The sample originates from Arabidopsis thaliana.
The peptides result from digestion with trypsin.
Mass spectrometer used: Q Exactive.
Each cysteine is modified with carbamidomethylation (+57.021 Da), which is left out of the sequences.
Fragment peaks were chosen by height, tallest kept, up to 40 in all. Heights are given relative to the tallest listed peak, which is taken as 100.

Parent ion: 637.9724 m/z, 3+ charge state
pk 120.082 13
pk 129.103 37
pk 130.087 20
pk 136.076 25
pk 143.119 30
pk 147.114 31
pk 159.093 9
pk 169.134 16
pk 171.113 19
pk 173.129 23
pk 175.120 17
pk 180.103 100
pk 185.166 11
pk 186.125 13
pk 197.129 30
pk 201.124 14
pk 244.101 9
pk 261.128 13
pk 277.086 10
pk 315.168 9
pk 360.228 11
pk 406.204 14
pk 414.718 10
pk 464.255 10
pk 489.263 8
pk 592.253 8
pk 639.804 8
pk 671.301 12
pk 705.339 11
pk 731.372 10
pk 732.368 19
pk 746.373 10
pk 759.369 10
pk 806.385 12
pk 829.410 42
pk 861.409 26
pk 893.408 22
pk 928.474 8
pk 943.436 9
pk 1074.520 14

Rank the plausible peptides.
AVLTWHNM[Oxidation]HTLQECR, probability 99%

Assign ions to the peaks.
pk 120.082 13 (?)
pk 129.103 37 (?)
pk 130.087 20 (?)
pk 136.076 25 (?)
pk 143.119 30 (a2+)
pk 147.114 31 (?)
pk 159.093 9 (W immonium)
pk 169.134 16 (?)
pk 171.113 19 (b2+)
pk 173.129 23 (?)
pk 175.120 17 (y1+)
pk 180.103 100 (?)
pk 185.166 11 (?)
pk 186.125 13 (?)
pk 197.129 30 (?)
pk 201.124 14 (?)
pk 244.101 9 (?)
pk 261.128 13 (?)
pk 277.086 10 (?)
pk 315.168 9 (?)
pk 360.228 11 (?)
pk 406.204 14 (?)
pk 414.718 10 (?)
pk 464.255 10 (?)
pk 489.263 8 (?)
pk 592.253 8 (y4+)
pk 639.804 8 (?)
pk 671.301 12 (y10++)
pk 705.339 11 (y5+)
pk 731.372 10 (?)
pk 732.368 19 (?)
pk 746.373 10 (?)
pk 759.369 10 (?)
pk 806.385 12 (y6+)
pk 829.410 42 (?)
pk 861.409 26 (?)
pk 893.408 22 (?)
pk 928.474 8 (?)
pk 943.436 9 (y7+)
pk 1074.520 14 (?)

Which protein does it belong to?
Acyl-coenzyme A oxidase 3, peroxisomal (ACX3, P0CZ23), residues 426 to 440 (not unique: other genes encoding it, 2).

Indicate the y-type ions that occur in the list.
y1, y4, y5, y6, y7 and y10.